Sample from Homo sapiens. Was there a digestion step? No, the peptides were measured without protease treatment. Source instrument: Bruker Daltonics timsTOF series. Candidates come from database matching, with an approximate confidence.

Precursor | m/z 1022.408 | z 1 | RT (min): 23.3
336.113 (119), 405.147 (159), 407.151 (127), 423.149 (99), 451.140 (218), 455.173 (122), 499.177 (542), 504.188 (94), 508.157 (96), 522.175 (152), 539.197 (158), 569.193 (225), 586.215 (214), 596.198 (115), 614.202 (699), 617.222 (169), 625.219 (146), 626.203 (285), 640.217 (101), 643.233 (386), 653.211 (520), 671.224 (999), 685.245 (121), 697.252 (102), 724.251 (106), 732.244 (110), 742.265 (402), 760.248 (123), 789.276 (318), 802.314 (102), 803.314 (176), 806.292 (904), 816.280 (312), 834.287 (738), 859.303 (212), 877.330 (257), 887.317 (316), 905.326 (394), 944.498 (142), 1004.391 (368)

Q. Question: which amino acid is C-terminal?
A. It is valine (V).

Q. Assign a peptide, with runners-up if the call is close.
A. YGYDDGYAV
Probability correct: 0.99

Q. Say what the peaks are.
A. 802.314 -> y7; 499.177 -> b4; 614.202 -> b5; 671.224 -> b6; 834.287 -> b7; 905.326 -> b8; 596.198 -> b5-H2O; 653.211 -> b6-H2O; 816.280 -> b7-H2O; 887.317 -> b8-H2O; 586.215 -> a5; 643.233 -> a6; 806.292 -> a7; 877.330 -> a8; 1004.391 -> p-H2O; 336.113 -> GYD internal; 407.151 -> DGYA internal; 451.140 -> GYDD internal